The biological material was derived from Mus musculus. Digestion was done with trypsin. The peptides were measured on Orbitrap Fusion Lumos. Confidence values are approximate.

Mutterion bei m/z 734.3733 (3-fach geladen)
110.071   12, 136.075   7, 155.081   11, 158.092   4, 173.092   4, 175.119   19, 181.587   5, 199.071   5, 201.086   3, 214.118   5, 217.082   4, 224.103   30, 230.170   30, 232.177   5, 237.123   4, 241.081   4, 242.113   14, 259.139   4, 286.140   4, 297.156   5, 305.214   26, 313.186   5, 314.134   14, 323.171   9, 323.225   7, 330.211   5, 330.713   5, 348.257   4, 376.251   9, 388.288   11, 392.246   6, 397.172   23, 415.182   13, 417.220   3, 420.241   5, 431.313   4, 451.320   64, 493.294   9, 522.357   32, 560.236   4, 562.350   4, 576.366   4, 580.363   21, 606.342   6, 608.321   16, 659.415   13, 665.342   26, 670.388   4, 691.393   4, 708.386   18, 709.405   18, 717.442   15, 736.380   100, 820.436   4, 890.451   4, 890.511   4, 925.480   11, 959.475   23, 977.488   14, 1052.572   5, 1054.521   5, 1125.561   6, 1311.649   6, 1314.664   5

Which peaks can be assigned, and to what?
451.320 → y1+ +K[TMTpro]
580.363 → y2+ +E
709.405 → y3+ +E
925.480 → y5+ +SE
1054.521 → y6+ +E
1125.561 → y7+ +A
1311.649 → y9+ +SV
392.246 → b1+ +[TMTpro]-S
493.294 → b2+ +T
608.321 → b3+ +N[Deamidated]
665.342 → b4+ +G
736.380 → b5+ +A
890.451 → b7+ +PG
977.488 → b8+ +S
562.350 → y2-H2O+
691.393 → y3-H2O+
820.436 → y4-H2O+
959.475 → b8-H2O+
708.386 → a5+
155.081 → internal PG
173.092 → internal AE-CO
199.071 → internal TN[Deamidated]-H2O
201.086 → internal AE
217.082 → internal TN[Deamidated]
224.103 → internal PGS-H2O
242.113 → internal PGS
305.214 → cleaved tag

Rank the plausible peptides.
[TMTpro]-STN[Deamidated]GAPGSVAESEEEK[TMTpro], 99%

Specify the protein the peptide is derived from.
Zinc finger protein 385B (Znf385b, Q8BXJ8), residues 277 to 292; number of other genes with the same peptide: 1.

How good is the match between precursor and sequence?
Error in ppm: -0.5 (calculated m/z 734.3737).

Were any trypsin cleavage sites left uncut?
The peptide contains none.

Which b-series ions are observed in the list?
b1, b2, b3, b4, b5, b7 and b8.